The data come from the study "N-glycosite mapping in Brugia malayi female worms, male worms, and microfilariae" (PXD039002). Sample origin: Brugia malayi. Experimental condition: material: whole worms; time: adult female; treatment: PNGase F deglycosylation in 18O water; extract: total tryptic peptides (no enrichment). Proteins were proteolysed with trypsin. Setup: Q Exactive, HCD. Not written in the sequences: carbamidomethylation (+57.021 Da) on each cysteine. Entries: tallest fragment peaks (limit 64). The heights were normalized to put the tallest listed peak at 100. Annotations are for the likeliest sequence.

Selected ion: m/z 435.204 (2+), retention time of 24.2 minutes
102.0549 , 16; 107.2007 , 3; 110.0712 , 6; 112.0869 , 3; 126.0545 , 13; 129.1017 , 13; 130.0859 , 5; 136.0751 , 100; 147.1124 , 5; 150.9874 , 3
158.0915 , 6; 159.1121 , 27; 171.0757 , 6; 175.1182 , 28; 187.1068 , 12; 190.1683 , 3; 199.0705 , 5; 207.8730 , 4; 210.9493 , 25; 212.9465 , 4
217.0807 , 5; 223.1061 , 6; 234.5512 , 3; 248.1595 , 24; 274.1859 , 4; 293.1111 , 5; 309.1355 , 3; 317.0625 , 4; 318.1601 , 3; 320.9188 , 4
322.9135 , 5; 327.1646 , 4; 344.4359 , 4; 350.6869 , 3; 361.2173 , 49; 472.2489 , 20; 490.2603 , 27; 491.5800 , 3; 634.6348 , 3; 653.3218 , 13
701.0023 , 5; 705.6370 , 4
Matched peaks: 175.1182 (y1 +R), 274.1859 (y2 +V), 361.2173 (y3 +S), 490.2603 (y4 +E), 653.3218 (y5 +Y), 327.1646 (y5^2+), 217.0807 (b2 +ES), 158.0915 (y1-NH3), 472.2489 (y4-H2O), 318.1601 (y5-H2O^2+), 199.0705 (b2-H2O), 102.0549 (a1), 159.1121 (internal SV-CO), 187.1068 (internal SV), 293.1111 (internal YE), 112.0869 (immonium R-NH3), 136.0751 (immonium Y)
Proposed peptides: {"ESYESVR": 0.99}
Modifications: none; Molecular formula: C36H56N10O15; Calculated monoisotopic mass: 868.3927 Da; Matched intensity: 67%; From protein: Uncharacterized protein (Bma-dig-1, A0A4E9F4E4); Residues: 2874-2880; Taxon: Brugia malayi; Neutral mass: 868.393 Da